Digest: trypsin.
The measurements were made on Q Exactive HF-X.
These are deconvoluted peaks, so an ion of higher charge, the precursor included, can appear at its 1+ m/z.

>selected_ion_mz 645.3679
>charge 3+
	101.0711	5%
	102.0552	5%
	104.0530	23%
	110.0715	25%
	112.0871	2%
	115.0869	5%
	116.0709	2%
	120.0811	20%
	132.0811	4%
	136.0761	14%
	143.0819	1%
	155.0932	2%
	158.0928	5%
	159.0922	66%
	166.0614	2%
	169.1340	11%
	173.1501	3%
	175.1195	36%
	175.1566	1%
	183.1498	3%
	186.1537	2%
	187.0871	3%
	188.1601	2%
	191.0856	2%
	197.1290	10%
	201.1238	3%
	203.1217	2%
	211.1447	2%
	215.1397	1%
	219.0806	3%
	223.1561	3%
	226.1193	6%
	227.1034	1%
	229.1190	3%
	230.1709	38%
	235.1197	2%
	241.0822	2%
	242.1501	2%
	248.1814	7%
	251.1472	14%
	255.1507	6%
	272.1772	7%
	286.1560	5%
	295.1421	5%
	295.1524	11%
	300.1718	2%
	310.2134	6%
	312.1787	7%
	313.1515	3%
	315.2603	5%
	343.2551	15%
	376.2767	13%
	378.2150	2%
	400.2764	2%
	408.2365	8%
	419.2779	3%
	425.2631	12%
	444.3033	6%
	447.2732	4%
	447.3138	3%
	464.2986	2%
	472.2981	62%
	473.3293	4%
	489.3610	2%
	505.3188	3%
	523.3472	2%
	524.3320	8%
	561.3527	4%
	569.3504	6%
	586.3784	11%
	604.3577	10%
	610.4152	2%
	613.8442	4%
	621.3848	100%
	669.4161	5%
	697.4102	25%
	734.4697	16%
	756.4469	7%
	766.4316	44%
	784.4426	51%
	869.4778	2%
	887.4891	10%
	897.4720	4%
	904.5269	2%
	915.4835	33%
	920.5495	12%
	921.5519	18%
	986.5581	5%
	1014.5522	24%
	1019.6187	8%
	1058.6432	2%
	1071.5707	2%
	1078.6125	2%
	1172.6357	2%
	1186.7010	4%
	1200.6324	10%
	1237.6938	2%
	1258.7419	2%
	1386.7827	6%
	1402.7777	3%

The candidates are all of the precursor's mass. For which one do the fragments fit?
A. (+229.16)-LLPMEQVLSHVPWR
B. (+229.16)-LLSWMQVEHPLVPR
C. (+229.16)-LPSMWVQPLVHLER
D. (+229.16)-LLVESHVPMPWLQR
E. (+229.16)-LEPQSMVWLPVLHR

E; (+229.16)-LEPQSMVWLPVLHR.

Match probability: 99%
Annotation: 621.3848 = y5+, 159.0922 = immonium W, 472.2981 = b2+, 784.4426 = b5+, 766.4316 = b5-H2O+, 230.1709 = intact tag, 175.1195 = y1+, 915.4835 = b6+, 110.0715 = immonium H, 697.4102 = b4+, 1014.5522 = b7+, 104.0530 = immonium M, 734.4697 = y6+, 343.2551 = b1+, 920.5495 = y7+, 425.2631 = y3+, 169.1340 = PV-CO internal, 295.1524 = y2-NH3+, 197.1290 = PV internal, 604.3577 = y5-NH3+, 1200.6324 = b8+, 887.4891 = a6+, 1019.6187 = y8+, 524.3320 = y4+, 408.2365 = y3-NH3+, 312.1787 = y2+, 272.1772 = WL-CO internal, 756.4469 = a5+, 226.1193 = PQ internal, 310.2134 = LPV internal, 444.3033 = a2+, 569.3504 = b3+, 315.2603 = a1+, 286.1560 = VW internal, 102.0552 = immonium E, 986.5581 = a7+, 669.4161 = a4+, 101.0711 = immonium Q, 158.0928 = y1-NH3+, 295.1421 = PQS-H2O internal, 447.2732 = PVLH internal, 897.4720 = b6-H2O+, 183.1498 = LP-CO internal, 219.0806 = SM internal, 313.1515 = PQS internal, 211.1447 = LP internal, 300.1718 = WL internal, 1237.6938 = y10+, 112.0871 = immonium R-NH3, 191.0856 = SM-CO internal, 1172.6357 = a8+, 227.1034 = EP internal